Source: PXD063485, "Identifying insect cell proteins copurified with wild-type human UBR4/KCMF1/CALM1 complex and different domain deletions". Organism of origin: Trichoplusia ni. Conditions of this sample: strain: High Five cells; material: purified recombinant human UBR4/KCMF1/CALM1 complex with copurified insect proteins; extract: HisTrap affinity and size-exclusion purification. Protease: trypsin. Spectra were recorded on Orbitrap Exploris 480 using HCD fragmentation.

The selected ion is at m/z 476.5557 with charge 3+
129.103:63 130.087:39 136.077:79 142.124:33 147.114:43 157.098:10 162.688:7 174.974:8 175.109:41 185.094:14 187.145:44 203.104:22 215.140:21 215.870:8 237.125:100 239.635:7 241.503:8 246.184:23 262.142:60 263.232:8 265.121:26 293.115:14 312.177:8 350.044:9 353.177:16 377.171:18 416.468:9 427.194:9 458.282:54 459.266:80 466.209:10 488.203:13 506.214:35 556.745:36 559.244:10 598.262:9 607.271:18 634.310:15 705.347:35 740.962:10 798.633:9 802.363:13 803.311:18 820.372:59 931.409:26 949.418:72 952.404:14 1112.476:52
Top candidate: ITTYEDAKEDDK (99%)
Mass error: -0.8 ppm
Bonds covered: 10 of 11
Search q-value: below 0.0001
Source protein: Titin isoform X1 (LOC113495447, A0A7E5VNR1)
Location: 949-960
Organism: Trichoplusia ni
Stretches of unproven order: I1-T2
Annotated peaks: 237.125 TY-CO internal | 136.077 immonium Y | 949.418 y8 | 129.103 y1-H2O | 262.142 y2 | 820.372 y7 | 1112.476 y9 | 187.145 a2 | 147.114 y1 | 175.109 TT-CO internal | 130.087 y1-NH3 | 556.745 y9^2 | 506.214 y4 | 705.347 y6 | 265.121 TY internal | 931.409 y8-H2O | 203.104 TT internal | 215.140 b2 | 607.271 y10^2 | 377.171 y3 | 353.177 y6^2 | 634.310 y5 | 185.094 TT-H2O internal | 293.115 YE internal | 488.203 y4-H2O | 802.363 y7-H2O | 466.209 y8-H2O^2 | 598.262 y10-H2O^2